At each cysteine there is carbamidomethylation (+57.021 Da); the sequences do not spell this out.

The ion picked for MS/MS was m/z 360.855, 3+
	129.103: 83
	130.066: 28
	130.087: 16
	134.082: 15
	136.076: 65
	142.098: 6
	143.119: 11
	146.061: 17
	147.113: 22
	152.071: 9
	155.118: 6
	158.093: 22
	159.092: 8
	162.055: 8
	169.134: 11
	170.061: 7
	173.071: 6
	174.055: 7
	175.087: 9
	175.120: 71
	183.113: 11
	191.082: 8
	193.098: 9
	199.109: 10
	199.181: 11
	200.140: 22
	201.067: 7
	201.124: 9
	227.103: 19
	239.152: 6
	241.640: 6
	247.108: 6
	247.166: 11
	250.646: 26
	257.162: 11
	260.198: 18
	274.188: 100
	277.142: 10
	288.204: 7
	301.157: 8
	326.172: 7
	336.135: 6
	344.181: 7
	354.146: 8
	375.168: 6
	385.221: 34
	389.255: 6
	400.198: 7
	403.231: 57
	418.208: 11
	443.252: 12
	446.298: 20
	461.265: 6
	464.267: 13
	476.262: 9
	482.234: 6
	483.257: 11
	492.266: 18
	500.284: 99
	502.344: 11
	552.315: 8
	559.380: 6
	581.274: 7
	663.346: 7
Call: AKW[+31.9898]YPEVR (confidence 90%)
Chemical formula: C50H73N13O14; Calculated mass: 1079.5400 Da
Peaks accounted for:
ion	m/z
y2	274.188
y4	500.284
y1	175.120
Imm-Y	136.076
y3	403.231
y3-H2O	385.221
y4++	250.646
b2	200.140
y1-NH3	158.093
int(PE)	227.103
y4-NH3	483.257
b3	418.208
b2-NH3	183.113
y2-NH3	257.162
int(PE-CO)	199.109
Imm-W	159.092
int(PEV)	326.172
b4	581.274
b3-H2O	400.198
y5	663.346
y4-H2O++	241.640

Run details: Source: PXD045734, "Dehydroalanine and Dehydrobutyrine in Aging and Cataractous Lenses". organism=Homo sapiens. Conditions of this sample: material: lens fiber cells; extract: urea-insoluble fraction; lens region: outer nucleus. Enzymatic digestion was performed using trypsin. MS instrument: Q Exactive | fragmentation: HCD.